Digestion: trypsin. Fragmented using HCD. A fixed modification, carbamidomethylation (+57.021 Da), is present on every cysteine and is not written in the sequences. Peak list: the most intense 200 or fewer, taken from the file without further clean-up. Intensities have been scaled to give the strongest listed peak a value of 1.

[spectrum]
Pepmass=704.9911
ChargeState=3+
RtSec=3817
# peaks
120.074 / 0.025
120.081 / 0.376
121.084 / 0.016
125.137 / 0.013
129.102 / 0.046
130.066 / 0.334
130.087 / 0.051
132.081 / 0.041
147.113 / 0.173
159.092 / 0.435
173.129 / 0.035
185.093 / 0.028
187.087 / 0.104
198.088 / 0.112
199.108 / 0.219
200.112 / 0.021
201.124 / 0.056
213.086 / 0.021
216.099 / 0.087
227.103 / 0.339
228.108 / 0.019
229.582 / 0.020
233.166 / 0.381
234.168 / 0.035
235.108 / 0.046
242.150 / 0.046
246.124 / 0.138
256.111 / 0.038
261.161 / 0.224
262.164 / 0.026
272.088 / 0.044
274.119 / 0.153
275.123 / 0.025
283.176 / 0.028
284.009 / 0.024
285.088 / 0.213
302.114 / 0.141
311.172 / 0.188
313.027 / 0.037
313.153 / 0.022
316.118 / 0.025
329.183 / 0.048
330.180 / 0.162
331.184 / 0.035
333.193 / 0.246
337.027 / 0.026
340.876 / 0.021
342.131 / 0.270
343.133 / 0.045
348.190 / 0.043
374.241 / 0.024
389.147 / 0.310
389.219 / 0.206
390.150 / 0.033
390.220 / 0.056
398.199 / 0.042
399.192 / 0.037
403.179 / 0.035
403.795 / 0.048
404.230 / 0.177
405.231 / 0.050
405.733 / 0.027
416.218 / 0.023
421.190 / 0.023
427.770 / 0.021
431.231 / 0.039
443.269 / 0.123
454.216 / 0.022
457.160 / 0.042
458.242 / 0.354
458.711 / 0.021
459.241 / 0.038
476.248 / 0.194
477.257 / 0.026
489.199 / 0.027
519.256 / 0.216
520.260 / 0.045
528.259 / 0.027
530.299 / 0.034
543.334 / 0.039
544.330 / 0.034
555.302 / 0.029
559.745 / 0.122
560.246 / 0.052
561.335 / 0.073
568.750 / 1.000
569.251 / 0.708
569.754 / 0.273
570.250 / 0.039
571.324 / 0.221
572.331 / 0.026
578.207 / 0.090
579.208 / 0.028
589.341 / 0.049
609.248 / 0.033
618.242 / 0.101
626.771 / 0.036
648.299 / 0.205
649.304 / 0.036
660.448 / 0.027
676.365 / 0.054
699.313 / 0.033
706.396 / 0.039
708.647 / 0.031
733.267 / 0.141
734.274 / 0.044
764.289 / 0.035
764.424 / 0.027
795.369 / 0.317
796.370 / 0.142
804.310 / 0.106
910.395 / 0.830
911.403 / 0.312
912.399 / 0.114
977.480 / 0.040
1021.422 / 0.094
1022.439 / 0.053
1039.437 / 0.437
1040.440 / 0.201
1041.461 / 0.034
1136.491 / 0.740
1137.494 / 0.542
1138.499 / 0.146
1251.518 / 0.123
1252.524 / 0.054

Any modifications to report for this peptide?
No, none to report.

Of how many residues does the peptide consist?
17 residues long.

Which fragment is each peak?
147.113 y1 +K
333.193 y2 +W
404.230 y3 +A
519.256 y4 +D
648.299 y5 +E
795.369 y6 +F
910.395 y7 +D
1039.437 y8 +E
1136.491 y9 +P
568.750 y9^2
1251.518 y10 +D
261.161 b2 +FL
389.219 b3 +Q
476.248 b4 +S
589.341 b5 +I
676.365 b6 +S
977.480 b8 +WD
129.102 y1-18
130.087 y1-17
1021.422 y8-18
559.745 y9-18^2
458.242 b4-18
571.324 b5-18
233.166 a2
699.313 precursor-17^3
173.129 int SI-28
185.093 int DP-28
198.088 int QS-18
199.108 int PE-28
201.124 int SI
213.086 int DP
216.099 int QS
227.103 int PE
242.150 int LQ
246.124 int SW-28
256.111 int SW-18
274.119 int SW
302.114 int WD
311.172 int LQS-18
329.183 int LQS
342.131 int DPE
389.147 int SWD
416.218 int QSIS
457.160 int DPED
489.199 int PEDF
618.242 int PEDFE
733.267 int PEDFED
120.081 immonium F
159.092 immonium W
121.084 immonium F 13C
200.112 int PE-28 13C
228.108 int PE 13C
234.168 a2 13C
262.164 b2 13C
275.123 int SW 13C
343.133 int DPE 13C
390.150 int SWD 13C
390.220 b3 13C
405.231 y3 13C
459.241 b4-18 13C
520.260 y4 13C
560.246 y9-18^2 13C
569.251 y9^2 13C
569.754 y9^2 13C2
570.250 y9^2 13C3
572.331 b5-18 13C
649.304 y5 13C
734.274 int PEDFED 13C
796.370 y6 13C
911.403 y7 13C
912.399 y7 13C2
1040.440 y8 13C
1137.494 y9 13C
1138.499 y9 13C2
1252.524 y10 13C

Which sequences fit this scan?
FLQSISWDPEDFEDAWK - secure

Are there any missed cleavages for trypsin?
It has none.

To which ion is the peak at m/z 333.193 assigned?
The identity of the m/z 333.193 peak is y2: the last 2 residues (WK), charge 1+.